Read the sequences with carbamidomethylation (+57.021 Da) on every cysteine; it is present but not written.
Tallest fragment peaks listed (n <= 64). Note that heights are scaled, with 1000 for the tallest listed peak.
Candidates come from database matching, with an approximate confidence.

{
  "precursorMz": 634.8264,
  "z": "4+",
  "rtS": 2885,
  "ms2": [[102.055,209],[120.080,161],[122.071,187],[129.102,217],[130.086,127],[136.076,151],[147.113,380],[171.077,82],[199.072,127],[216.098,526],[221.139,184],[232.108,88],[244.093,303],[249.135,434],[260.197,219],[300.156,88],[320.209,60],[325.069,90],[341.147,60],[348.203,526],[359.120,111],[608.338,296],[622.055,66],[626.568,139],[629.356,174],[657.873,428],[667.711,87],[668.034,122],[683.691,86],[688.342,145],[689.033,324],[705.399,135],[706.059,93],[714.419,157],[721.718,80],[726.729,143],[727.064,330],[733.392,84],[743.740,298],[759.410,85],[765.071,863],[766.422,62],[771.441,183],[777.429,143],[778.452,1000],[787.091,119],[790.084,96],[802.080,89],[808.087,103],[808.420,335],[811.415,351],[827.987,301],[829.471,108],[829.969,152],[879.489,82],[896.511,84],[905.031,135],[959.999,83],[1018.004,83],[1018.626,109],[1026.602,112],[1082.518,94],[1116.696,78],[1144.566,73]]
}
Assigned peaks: 147.11 y1+ +K, 260.20 y2+ +L, 608.34 y11++, 657.87 y12++ +V, 714.42 y13++ +L, 771.44 y14++ +N, 689.03 y18+++, 726.73 y19+++ +L, 765.07 y20+++ +D, 808.09 y21+++ +E, 244.09 b2+ +NE, 359.12 b3+ +D, 129.10 y1-H2O+, 130.09 y1-NH3+, 216.10 a2+, 300.16 internal LGE, 102.06 imm(E), 136.08 imm(Y), 727.06 y19+++ isotope
ID: NEDLGRM(+15.99)YNLVSRIQDGLGELK
Certainty: 90%
Molecular formula: C107H178N32O37S
Calculated monoisotopic mass: 2535.2751 Da
Error: +0.5 ppm
Explained intensity: 41%
Cleavages seen: 10 of 21
Neutral mass: 2535.276 Da
Stretches of unproven order: G5-Y8, S12-E20

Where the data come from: The sample was prepared from Homo sapiens. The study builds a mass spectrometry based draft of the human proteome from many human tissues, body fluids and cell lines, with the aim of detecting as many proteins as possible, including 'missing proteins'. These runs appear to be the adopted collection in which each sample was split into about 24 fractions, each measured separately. Cleaved with trypsin. MS/MS fragmentation: HCD.